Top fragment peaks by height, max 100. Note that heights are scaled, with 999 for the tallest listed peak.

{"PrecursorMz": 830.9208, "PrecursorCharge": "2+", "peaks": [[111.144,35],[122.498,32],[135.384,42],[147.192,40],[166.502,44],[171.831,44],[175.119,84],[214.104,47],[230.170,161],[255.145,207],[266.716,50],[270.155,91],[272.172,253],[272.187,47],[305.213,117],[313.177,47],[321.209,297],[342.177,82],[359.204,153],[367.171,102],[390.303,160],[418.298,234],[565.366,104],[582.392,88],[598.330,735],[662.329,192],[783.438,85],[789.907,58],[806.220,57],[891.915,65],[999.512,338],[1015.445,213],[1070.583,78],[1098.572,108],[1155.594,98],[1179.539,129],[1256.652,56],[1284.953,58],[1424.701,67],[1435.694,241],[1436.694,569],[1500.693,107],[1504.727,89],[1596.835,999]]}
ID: (tmtpro)-LFW(diox)TDVGM(ox)SPR
Confidence: probable
Modifications: a TMTpro tag on the N-terminus, dioxidation on W3 and oxidation on M8
Monoisotopic mass: 1659.8251 Da
Precursor mass error: +1.2 ppm
Backbone bonds with an ion: 9 of 10
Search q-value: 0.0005
Protein match: Pro-epidermal growth factor (Egf, P01132)
Measured neutral mass: 1659.827 Da
Order taken from the database: T4-D5
Ions assigned: 598.330 (y6-CH4SO), 999.512 (b5), 272.172 (y2), 418.298 (b1), 255.145 (y2-NH3), 662.329 (y6), 390.303 (a1), 359.204 (y3), 1179.539 (y10-CH4SO), 305.213 (intact tag), 1098.572 (b6), 565.366 (b2), 1155.594 (b7), 783.438 (b3), 175.119 (y1), 342.177 (y3-NH3), 1070.583 (a6)

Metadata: Organism(s): Mus musculus. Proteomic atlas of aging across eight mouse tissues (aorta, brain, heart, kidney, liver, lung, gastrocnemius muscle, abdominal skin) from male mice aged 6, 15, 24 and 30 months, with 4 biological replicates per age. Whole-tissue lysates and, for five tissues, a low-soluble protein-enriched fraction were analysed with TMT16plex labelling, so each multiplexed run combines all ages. Sample conditions: strain: C57BL/6J; genotype: wild type; mixed in run: ages 6, 15, 24 and 30 months. The protease here was trypsin. Instrument = Orbitrap Fusion Lumos.